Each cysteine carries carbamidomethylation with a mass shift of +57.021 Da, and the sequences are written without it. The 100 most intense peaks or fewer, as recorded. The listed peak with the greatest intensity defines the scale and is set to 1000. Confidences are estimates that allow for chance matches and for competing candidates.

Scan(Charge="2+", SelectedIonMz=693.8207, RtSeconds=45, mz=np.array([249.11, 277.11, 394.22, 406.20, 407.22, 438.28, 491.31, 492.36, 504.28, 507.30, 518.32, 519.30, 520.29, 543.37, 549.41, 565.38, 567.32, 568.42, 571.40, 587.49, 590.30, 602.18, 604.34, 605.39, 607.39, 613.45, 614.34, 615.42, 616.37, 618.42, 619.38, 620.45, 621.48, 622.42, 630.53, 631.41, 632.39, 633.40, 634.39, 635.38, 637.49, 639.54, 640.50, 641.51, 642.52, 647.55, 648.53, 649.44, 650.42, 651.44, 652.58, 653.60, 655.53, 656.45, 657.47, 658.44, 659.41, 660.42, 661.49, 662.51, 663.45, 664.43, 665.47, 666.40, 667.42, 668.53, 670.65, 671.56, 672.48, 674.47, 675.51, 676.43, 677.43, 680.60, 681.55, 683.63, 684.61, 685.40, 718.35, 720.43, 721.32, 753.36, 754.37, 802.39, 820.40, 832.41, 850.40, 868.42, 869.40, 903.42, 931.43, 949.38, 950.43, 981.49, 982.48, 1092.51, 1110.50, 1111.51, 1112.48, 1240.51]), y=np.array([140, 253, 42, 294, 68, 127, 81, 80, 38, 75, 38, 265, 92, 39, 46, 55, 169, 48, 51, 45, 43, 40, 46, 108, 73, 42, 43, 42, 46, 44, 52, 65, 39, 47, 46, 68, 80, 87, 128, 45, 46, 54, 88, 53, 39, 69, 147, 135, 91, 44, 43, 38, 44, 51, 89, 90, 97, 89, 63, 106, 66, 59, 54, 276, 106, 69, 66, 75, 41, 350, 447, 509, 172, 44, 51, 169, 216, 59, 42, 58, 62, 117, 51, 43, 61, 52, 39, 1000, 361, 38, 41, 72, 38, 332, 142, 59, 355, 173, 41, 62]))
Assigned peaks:
y3 +YQK	438.28
y4 +E	567.32
y5 +V	666.40
y6 +S	753.36
y7 +N(+0.98)	868.42
y8 +L	981.49
y9 +E	1110.50
b2 +FE	277.11
b3 +E	406.20
b4 +L	519.30
b5 +N(+0.98)	634.39
b6 +S	721.32
b7 +V	820.40
b8 +E	949.38
b10 +YQ	1240.51
y7-H2O	850.40
y9-H2O	1092.51
b5-H2O	616.37
b7-H2O	802.39
b8-H2O	931.43
a2	249.11
a4 or y8++	491.31
b3 iso1	407.22
b4 iso1	520.29
y4 iso1	568.42
b5 iso1	635.38
y5 iso1	667.42
y6 iso1	754.37
y7 iso1	869.40
b8 iso1	950.43
y8 iso1	982.48
y9 iso1	1111.51
Sequence: FEELN(+0.98)SVEYQK
Probability: 95%
Molecular formula: C62H91N13O23; Precursor mass error: -5.9 ppm; Share of listed intensity explained: 48%; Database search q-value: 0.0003; Neutral mass: 1385.627 Da

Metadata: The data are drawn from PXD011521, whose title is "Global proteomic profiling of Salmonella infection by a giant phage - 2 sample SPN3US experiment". The sample was digested using trypsin. Measurements were performed with LTQ Orbitrap Velos as the instrument. Low-resolution MS/MS; allow 0.5 m/z on fragment masses.